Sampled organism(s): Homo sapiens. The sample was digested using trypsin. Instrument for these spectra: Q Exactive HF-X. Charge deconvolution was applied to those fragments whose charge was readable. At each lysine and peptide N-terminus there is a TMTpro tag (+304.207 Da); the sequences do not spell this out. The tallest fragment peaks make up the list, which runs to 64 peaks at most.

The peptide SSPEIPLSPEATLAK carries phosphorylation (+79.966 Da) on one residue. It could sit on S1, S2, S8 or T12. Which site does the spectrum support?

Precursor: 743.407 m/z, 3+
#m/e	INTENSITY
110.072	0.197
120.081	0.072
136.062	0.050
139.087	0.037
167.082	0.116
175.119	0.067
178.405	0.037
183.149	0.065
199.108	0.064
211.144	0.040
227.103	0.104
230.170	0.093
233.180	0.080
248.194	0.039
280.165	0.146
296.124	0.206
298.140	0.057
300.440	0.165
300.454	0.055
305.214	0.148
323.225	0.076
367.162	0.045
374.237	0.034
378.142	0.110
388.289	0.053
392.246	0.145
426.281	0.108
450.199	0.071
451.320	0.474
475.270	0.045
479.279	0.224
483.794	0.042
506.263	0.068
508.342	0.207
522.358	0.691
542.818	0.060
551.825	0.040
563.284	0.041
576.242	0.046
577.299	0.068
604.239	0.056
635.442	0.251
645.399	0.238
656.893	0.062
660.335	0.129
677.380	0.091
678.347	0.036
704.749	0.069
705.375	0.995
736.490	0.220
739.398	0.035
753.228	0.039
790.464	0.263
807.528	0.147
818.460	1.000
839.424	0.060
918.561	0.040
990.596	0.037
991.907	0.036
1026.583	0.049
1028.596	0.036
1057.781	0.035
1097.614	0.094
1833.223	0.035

Checked against y4 at 736.490 and y5 at 807.528: S8 fits, no fit for T12. The signal assigned to b2 at 479.279, b4 at 705.375 and b5 at 818.460 is compatible with S8 and not with S2. On the basis of b2 at 479.279, b4 at 705.375 and b5 at 818.460, the site that fits is S8, not S1. The peptide is SSPEIPLS(ph)PEATLAK, with the modification on S8.

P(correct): 0.99
Ions assigned: 818.460 (b5); 705.375 (b4); 522.358 (y2); 451.320 (y1); 790.464 (a5); 635.442 (y3); 479.279 (b2); 736.490 (y4); 305.214 (intact tag); 807.528 (y5); 392.246 (b1); 378.142 (internal PLS(ph)); 227.103 (internal PE); 1097.614 (b8-98); 677.380 (a4); 183.149 (internal IP-28); 199.108 (internal PE-28); 656.893 (y10-98^2); 298.140 (internal PEA); 604.239 (internal PLS(ph)PE); 551.825 (y8-98^2); 211.144 (internal IP); 918.561 (y6-18); 1028.596 (b7)